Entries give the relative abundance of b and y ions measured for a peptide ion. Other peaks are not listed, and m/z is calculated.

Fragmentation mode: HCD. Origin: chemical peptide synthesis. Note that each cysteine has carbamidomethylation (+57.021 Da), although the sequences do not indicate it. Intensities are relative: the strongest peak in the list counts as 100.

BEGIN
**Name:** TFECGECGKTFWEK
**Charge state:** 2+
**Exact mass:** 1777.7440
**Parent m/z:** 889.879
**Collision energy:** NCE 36
[147.113, 37] = y1
[249.123, 100] = b2
[276.155, 32] = y2
[378.166, 23] = b3
[462.235, 39] = y3
[609.303, 23] = y4
[701.300, 17] = y11(2+)
[710.351, 27] = y5
[838.446, 5] = y6
[895.467, 24] = y7
[1055.498, 25] = y8
[1069.408, 5] = b9
[1184.541, 3] = y9
[1241.562, 26] = y10
[1401.593, 12] = y11
[1530.635, 4] = y12
END

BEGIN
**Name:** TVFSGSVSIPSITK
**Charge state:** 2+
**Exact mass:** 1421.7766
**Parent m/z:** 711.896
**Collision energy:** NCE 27
[147.113, 5] = y1
[201.123, 52] = b2
[248.160, 7] = y2
[348.192, 12] = b3
[361.245, 2] = y3
[435.224, 3] = b4
[448.277, 4] = y4
[545.329, 100] = y5
[579.277, 4] = b6
[611.838, 14] = y12(2+)
[658.413, 22] = y6
[678.346, 3] = b7
[745.445, 45] = y7
[765.378, 3] = b8
[844.514, 15] = y8
[931.546, 12] = y9
[988.567, 35] = y10
[1075.599, 44] = y11
[1222.668, 67] = y12
END

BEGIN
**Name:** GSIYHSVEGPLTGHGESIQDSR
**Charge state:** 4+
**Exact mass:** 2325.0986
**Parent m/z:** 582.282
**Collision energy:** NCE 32
[145.061, 18] = b2
[175.119, 9] = y1
[258.145, 5] = b3
[262.151, 100] = y2
[377.178, 30] = y3
[437.209, 3] = b8(2+)
[466.232, 37] = y13(3+)
[505.237, 44] = y4
[514.741, 31] = y9(2+)
[543.252, 20] = y10(2+)
[558.267, 13] = b5
[561.276, 3] = y16(3+)
[593.776, 53] = y11(2+)
[618.321, 8] = y5
[635.973, 23] = y18(3+)
[645.299, 13] = b6
[650.318, 42] = y12(2+)
[690.328, 28] = y19(3+)
[698.844, 36] = y13(2+)
[705.353, 22] = y6
[718.352, 15] = b14(2+)
[727.355, 62] = y14(2+)
[728.022, 9] = y20(3+)
[744.367, 10] = b7
[791.876, 24] = y15(2+)
[811.384, 5] = b16(2+)
[834.395, 8] = y7
[841.411, 14] = y16(2+)
[854.900, 11] = b17(2+)
[873.410, 19] = b8
[884.927, 27] = y17(2+)
[891.417, 48] = y8
[930.432, 20] = b9
[953.456, 6] = y18(2+)
[1028.476, 9] = y9
[1085.497, 14] = y10
[1186.545, 8] = y11
END

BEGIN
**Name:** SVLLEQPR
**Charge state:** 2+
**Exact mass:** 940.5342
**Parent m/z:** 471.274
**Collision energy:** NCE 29
[175.119, 2] = y1
[187.108, 46] = b2
[272.172, 9] = y2
[300.192, 19] = b3
[321.682, 2] = y5(2+)
[378.224, 6] = y6(2+)
[400.230, 15] = y3
[413.276, 1] = b4
[529.273, 63] = y4
[642.357, 69] = y5
[755.441, 100] = y6
END

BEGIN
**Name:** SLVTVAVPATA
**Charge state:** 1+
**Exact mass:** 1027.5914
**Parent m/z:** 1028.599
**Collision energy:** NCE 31
[191.103, 14] = y2
[201.123, 38] = b2
[300.192, 28] = b3
[359.193, 90] = y4
[401.239, 29] = b4
[458.261, 24] = y5
[500.308, 33] = b5
[571.345, 100] = b6
[670.413, 21] = b7
END

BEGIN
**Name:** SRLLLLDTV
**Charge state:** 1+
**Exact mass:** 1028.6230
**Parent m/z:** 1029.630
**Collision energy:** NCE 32
[244.140, 4] = b2
[357.224, 2] = b3
[470.309, 3] = b4
[583.393, 4] = b5
[696.477, 7] = b6
[811.504, 100] = b7
[912.551, 4] = b8
END

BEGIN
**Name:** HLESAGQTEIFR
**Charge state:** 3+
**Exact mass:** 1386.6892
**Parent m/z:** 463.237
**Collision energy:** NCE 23
[175.119, 12] = y1
[218.139, 1] = y3(2+)
[251.150, 13] = b2
[269.635, 8] = b5(2+)
[298.145, 16] = b6(2+)
[322.187, 25] = y2
[333.184, 18] = y5(2+)
[362.175, 8] = b7(2+)
[380.193, 7] = b3
[397.214, 5] = y6(2+)
[412.698, 13] = b8(2+)
[435.271, 67] = y3
[467.225, 20] = b4
[538.262, 52] = b5
[564.314, 63] = y4
[595.283, 39] = b6
[665.362, 100] = y5
[723.342, 41] = b7
[793.420, 6] = y6
[824.390, 5] = b8
[850.442, 3] = y7
[953.432, 4] = b9
END

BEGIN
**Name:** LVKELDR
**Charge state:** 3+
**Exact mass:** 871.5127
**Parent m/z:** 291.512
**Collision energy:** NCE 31
[175.119, 59] = y1
[290.146, 15] = y2
[330.687, 23] = y5(2+)
[380.222, 2] = y6(2+)
[403.230, 31] = y3
[470.297, 2] = b4
[532.273, 100] = y4
[660.367, 27] = y5
END

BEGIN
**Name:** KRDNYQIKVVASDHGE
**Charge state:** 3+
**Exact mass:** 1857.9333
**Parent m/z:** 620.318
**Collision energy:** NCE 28
[148.060, 10] = y1
[342.141, 30] = y3
[403.201, 30] = b6(2+)
[459.743, 30] = b7(2+)
[471.238, 20] = y9(2+)
[523.791, 80] = b8(2+)
[544.200, 20] = y5
[573.325, 100] = b9(2+)
[615.237, 50] = y6
[622.859, 50] = b10(2+)
[658.378, 20] = b11(2+)
[714.305, 80] = y7
[759.407, 80] = b13(2+)
[805.395, 40] = b6
[813.374, 80] = y8
[827.937, 10] = b14(2+)
[918.479, 50] = b7
[941.469, 30] = y9
END

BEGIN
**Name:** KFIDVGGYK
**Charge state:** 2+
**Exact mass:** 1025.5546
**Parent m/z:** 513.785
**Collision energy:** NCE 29
[147.113, 10] = y1
[276.171, 9] = b2
[310.176, 6] = y2
[367.198, 5] = y3
[389.255, 5] = b3
[424.219, 16] = y4
[504.282, 9] = b4
[523.287, 36] = y5
[603.350, 2] = b5
[638.314, 27] = y6
[717.393, 5] = b7
[751.398, 75] = y7
[880.456, 9] = b8
[898.467, 100] = y8
END

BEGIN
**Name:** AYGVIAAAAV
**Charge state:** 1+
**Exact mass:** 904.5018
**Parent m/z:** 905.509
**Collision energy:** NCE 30
[189.123, 18] = y2
[235.108, 35] = b2
[292.129, 76] = b3
[391.198, 100] = b4
[504.282, 45] = b5
[575.319, 54] = b6
[646.356, 84] = b7
[717.393, 47] = b8
END

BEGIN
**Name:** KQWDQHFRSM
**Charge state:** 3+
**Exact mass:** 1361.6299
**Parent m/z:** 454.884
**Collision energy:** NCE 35
[150.058, 8] = y1
[222.124, 7] = b3(2+)
[237.090, 9] = y2
[257.161, 7] = b2
[339.163, 40] = y5(2+)
[393.191, 36] = y3
[403.192, 7] = y6(2+)
[443.240, 2] = b3
[460.706, 12] = y7(2+)
[540.260, 100] = y4
[553.745, 17] = y8(2+)
[558.267, 15] = b4
[617.775, 4] = y9(2+)
[677.319, 35] = y5
[686.326, 3] = b5
[805.377, 12] = y6
[920.404, 18] = y7
[1106.484, 2] = y8
END

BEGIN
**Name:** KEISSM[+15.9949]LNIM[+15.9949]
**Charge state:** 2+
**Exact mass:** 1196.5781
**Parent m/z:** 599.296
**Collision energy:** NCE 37
[166.053, 100] = y1
[258.145, 7] = b2
[279.137, 36] = y2
[346.668, 2] = b6(2+)
[371.229, 17] = b3
[393.180, 3] = y3
[458.261, 7] = b4
[506.264, 2] = y4
[545.293, 8] = b5
[692.328, 27] = b6
[805.412, 15] = b7
[919.455, 19] = b8
[1032.539, 4] = b9
END

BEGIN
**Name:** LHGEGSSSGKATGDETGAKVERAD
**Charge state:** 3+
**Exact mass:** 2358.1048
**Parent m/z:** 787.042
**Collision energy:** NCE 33
[134.045, 2] = y1
[251.150, 85] = b2
[308.172, 12] = b3
[361.183, 7] = y3
[423.227, 2] = y8(2+)
[437.214, 8] = b4
[470.728, 2] = b10(2+)
[473.751, 9] = y9(2+)
[490.226, 8] = y4
[494.236, 3] = b5
[506.246, 2] = b11(2+)
[538.273, 7] = y10(2+)
[581.268, 4] = b6
[589.294, 12] = y5
[595.786, 2] = y11(2+)
[624.297, 3] = y12(2+)
[642.794, 3] = b14(2+)
[668.300, 2] = b7
[674.821, 6] = y13(2+)
[710.339, 8] = y14(2+)
[717.389, 9] = y6
[774.387, 3] = y15(2+)
[788.426, 5] = y7
[802.897, 4] = y16(2+)
[812.353, 4] = b9
[845.448, 17] = y8
[889.929, 10] = y18(2+)
[933.445, 5] = y19(2+)
[940.448, 3] = b10
[946.495, 12] = y9
[961.956, 21] = y20(2+)
[1026.477, 10] = y21(2+)
[1054.988, 100] = y22(2+)
[1075.538, 12] = y10
[1190.565, 4] = y11
[1247.586, 15] = y12
[1348.634, 11] = y13
[1419.671, 9] = y14
END